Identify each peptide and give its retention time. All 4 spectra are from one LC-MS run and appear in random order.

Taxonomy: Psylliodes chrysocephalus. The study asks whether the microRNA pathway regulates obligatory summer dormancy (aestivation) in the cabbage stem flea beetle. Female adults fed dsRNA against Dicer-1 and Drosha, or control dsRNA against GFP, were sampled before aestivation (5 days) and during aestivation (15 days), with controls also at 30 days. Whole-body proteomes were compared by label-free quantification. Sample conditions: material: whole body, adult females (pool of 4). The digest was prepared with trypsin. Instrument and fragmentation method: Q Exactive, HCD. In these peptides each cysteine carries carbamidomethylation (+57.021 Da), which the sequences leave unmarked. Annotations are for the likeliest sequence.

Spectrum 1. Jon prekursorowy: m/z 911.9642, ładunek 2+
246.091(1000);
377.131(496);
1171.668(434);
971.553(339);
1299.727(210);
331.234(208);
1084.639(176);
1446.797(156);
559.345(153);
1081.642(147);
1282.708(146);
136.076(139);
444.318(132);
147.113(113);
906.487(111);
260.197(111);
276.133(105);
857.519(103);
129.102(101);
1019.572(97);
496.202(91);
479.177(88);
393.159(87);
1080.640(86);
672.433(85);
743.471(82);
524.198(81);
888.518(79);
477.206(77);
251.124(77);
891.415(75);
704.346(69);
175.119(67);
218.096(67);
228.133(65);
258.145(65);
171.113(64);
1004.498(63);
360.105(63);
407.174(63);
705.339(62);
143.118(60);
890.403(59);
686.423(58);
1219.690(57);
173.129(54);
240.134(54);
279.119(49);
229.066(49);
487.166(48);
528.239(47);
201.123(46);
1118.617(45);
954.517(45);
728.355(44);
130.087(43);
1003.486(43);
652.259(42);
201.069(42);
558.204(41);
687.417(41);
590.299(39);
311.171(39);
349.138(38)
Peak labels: y1 +K 147.113; y2 +L 260.197; y3 +A 331.234; y4 +I 444.318; y5 +D 559.345; y6 +L 672.433; y7 +A 743.471; y9 +NN 971.553; y10 +I 1084.639; y11 +S 1171.668; y12 +Q 1299.727; y13 +F 1446.797; b2 +MN 246.091; b3 +M 377.131; b4 +F 524.198; b5 +Q 652.259; y1-H2O 129.102; y1-NH3 130.087; y9-NH3 954.517; y12-NH3 1282.708; b2-NH3 229.066; b3-NH3 360.105; a2 218.096; a3 349.138; a4 496.202; SI-CO internal 173.129; SI internal 201.123; IN internal 228.133; FQ internal 276.133; NMF internal 393.159; MFQ internal 407.174
Potential peptides:
1. MNMFQSINNALDIALK: 99%
RT: 80.8 min

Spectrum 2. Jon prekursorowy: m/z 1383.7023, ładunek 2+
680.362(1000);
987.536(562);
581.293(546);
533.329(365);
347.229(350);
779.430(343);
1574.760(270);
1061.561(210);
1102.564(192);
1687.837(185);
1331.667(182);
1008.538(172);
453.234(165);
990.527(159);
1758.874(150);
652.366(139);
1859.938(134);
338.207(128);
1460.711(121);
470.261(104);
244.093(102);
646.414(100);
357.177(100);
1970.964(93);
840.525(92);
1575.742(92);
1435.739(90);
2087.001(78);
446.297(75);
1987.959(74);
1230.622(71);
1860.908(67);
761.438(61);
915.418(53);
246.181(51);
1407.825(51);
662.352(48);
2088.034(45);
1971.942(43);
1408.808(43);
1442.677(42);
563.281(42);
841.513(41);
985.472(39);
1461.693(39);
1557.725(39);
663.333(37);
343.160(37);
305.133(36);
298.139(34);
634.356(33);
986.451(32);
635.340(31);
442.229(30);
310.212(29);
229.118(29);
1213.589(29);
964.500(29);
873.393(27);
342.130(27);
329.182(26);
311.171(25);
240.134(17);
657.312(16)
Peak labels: y2 +VK 246.181; y3 +T 347.229; y4 +V 446.297; y5 +S 533.329; y6 +I 646.414; y7 +D 761.438; y9 +PE 987.536; y10 +D 1102.564; y11 +Q 1230.622; y12 +T 1331.667; y13 +E 1460.711; y14 +N 1574.760; y15 +L 1687.837; y16 +A 1758.874; y17 +T 1859.938; b3 +[-17.0265]-QLI 338.207; b4 +D 453.234; b5 +Q 581.293; b6 +V 680.362; b7 +V 779.430; b9 +QT 1008.538; b13 1435.739; y11-NH3 1213.589; y14-NH3 1557.725; y18-NH3 1970.964; b5-H2O 563.281; b6-H2O 662.352; b6-NH3 663.333; b9-H2O 990.527; b10-H2O 1061.561; a3 310.212; a6 652.366; ID internal 229.118; DQ internal 244.093; VQT-H2O internal 311.171; VQT internal 329.182; DPE internal 342.130; DQV internal 343.160; IDQ internal 357.177; DQVV internal 442.229; LIDQ internal 470.261
Potential peptides:
1. [-17.0265]-QLIDQVVQTALNETQDPEDISVTVK: 99%
RT: 93.4 min

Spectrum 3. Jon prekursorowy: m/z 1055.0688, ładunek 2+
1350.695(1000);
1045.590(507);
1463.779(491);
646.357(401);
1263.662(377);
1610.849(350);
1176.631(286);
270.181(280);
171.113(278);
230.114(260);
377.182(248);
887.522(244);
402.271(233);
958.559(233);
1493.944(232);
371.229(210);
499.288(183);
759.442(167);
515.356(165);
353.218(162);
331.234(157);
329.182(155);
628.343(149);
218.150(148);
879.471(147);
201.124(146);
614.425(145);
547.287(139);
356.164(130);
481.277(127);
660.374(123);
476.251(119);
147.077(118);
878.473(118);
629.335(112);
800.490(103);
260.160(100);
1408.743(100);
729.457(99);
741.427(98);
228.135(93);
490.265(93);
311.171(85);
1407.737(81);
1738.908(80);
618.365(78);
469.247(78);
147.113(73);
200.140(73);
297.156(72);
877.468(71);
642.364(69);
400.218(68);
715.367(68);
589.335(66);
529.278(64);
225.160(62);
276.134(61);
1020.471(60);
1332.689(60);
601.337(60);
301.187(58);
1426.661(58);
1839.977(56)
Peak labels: y1 +K 147.113; y2 +A 218.150; y3 +L 331.234; y4 +A 402.271; y5 +L 515.356; y6 +V 614.425; y7 +D 729.457; y8 +A 800.490; y9 +S 887.522; y10 +A 958.559; y11 +S 1045.590; y12 +M 1176.631; y13 +S 1263.662; y14 +S 1350.695; y15 +I 1463.779; y16 +F 1610.849; y17 +Q 1738.908; b2 +AV 171.113; b3 +V 270.181; b4 +T 371.229; b5 +Q 499.288; b6 +F 646.357; b7 +I 759.442; y2-H2O 200.140; y2-NH3 201.124; y14-H2O 1332.689; b4-H2O 353.218; b5-H2O 481.277; b6-H2O 628.343; b6-NH3 629.335; b7-H2O 741.427; a6 618.365; TQ internal 230.114; QF internal 276.134; VTQ-H2O internal 311.171; VTQ internal 329.182; TQF internal 377.182; VTQF internal 476.251; TQFI internal 490.265
Potential peptides:
1. AVVTQFISSMSASADVLALAK: 99%
RT: 80.4 min

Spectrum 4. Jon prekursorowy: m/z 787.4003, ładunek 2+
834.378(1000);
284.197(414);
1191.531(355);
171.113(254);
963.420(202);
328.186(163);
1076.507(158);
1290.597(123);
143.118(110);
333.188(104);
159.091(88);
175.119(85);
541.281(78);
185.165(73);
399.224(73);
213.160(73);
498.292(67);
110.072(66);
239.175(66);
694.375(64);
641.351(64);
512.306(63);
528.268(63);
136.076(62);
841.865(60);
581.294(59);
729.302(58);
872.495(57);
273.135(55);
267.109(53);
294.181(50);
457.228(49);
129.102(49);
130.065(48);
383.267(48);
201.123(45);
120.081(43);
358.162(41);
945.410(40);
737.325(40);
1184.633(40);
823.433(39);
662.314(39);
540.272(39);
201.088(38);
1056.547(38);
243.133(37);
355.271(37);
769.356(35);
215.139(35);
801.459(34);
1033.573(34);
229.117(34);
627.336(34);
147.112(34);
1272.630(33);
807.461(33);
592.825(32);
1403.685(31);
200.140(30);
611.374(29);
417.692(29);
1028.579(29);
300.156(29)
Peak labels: y1 +R 175.119; y3 +SA 333.188; y7 737.325; y8 +P 834.378; y8++ 417.692; y9 +E 963.420; y10 +L 1076.507; y11 +D 1191.531; y12 +V 1290.597; y13 +L 1403.685; b2 +AV 171.113; b3 +L 284.197; b4 +V 383.267; b5 +D 498.292; b6 +L 611.374; y9-H2O 945.410; a2 143.118; a4 355.271; VL-CO internal 185.165; DL-CO internal 201.123; VL internal 213.160; LE-CO internal 215.139; DL internal 229.117; LE internal 243.133; LVD internal 328.186; DLE internal 358.162; VDLE internal 457.228
Potential peptides:
1. AVLVDLEPGTMDSAR: 99%
RT: 51.2 min